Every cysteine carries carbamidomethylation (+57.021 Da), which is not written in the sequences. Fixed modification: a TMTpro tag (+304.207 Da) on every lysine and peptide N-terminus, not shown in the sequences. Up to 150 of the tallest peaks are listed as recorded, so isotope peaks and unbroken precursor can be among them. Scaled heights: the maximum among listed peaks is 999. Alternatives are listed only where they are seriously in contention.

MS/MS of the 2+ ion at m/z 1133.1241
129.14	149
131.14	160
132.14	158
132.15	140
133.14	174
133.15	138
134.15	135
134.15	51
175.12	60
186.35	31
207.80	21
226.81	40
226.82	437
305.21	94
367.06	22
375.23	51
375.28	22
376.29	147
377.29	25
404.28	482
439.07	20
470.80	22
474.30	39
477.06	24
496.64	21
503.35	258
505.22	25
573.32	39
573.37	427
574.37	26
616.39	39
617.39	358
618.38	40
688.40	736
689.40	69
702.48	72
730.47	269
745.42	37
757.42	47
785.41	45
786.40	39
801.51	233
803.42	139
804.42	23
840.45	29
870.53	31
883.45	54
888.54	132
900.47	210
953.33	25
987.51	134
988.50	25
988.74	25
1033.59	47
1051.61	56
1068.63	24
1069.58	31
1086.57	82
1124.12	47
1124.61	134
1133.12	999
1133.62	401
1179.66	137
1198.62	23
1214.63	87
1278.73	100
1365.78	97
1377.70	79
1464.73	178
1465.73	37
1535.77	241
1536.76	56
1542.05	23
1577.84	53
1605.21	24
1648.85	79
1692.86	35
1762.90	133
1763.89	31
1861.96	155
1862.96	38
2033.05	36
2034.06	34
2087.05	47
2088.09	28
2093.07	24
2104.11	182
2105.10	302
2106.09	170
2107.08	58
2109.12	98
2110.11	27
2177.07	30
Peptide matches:
- VVNIASYQVSPN[Deamidated]DVVSIR - firm
Chemical formula: C94[13C]7H166N24[15N]2O32
Theoretical neutral mass: 2264.2337 Da
Cleavages seen: 16 of 17
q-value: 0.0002
Stretches of unproven order: S16-I17
Interpreted peaks: 1133.12 prec^2 | 688.40 y6 | 404.28 b1 | 573.37 y5 | 1133.62 prec^2 iso1 | 617.39 b3 | 730.47 b4 | 503.35 b2 | 1535.77 y14 | 801.51 b5 | 900.47 y8 | 1464.73 y13 | 133.14 reporter ion | 131.14 reporter ion | 132.14 reporter ion | 1861.96 y17 | 129.14 reporter ion | 376.29 a1 | 132.15 reporter ion | 803.42 y7 | 133.15 reporter ion | 1179.66 b8 | 134.15 reporter ion | 1124.61 prec-17^2 | 987.51 y9 | 1762.90 y16 | 888.54 b6 | 1278.73 b9 | 305.21 cleaved tag | 1214.63 y11 | 1086.57 y10 | 1377.70 y12 | 1648.85 y15 | 702.48 a4 | 689.40 y6 iso1 | 175.12 y1 | 1051.61 b7 | 1536.76 y14 iso1 | 883.45 y8-17 | 1577.84 b12 | 134.15 reporter ion | 375.23 y3 | 1033.59 b7-18 | 1124.12 prec-18^2 | 785.41 y7-18 | 474.30 y4 | 786.40 y7-17 | 1862.96 y17 iso1 | 1465.73 y13 iso1 | 1692.86 b13 | 870.53 b6-18 | 574.37 y5 iso1 | 377.29 a1 iso1 | 804.42 y7 iso1

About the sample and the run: The proteins were cleaved with trypsin. Spectra were acquired on Orbitrap Fusion Lumos.